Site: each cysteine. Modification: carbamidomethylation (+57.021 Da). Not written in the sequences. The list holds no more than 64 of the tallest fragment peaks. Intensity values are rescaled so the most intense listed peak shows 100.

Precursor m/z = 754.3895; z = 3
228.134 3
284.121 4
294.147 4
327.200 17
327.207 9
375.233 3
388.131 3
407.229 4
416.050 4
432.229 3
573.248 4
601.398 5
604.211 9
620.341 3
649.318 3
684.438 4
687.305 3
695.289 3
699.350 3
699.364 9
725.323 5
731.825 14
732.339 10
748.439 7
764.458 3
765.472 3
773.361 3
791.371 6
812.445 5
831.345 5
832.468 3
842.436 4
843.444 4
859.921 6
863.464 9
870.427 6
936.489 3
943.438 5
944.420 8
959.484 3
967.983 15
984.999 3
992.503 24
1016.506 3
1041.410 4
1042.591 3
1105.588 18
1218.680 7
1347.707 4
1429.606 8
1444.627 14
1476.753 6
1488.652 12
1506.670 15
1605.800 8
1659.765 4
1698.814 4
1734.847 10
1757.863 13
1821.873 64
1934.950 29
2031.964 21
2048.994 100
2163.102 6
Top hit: VINLSEEEEILEDKNVLM[+15.9949]K
Confidence: 0.99
Mods: oxidation on M18; Calculated mass: 2260.1508 Da; Intensity explained: 62%; Residues whose order the peaks leave open: V1-I2, N15-V16, M18-K19
Annotation: y2 (294.147), y3 (407.229), y5 (620.341), y6 (748.439), y7 (863.464), y7^2 (432.229), y8 (992.503), y9 (1105.588), y10 (1218.680), y11 (1347.707), y12 (1476.753), y13 (1605.800), y14 (1734.847), y15 (1821.873), y16 (1934.950), y16^2 (967.983), y17 (2048.994), b3 (327.200), y6-CH4SO (684.438), y15-CH4SO (1757.863), y17-NH3 (2031.964), internal IN (228.134), internal EEE (388.131)

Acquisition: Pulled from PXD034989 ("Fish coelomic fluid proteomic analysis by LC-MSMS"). Enzymatic digestion was performed using trypsin. Analysis was carried out on timsTOF Pro.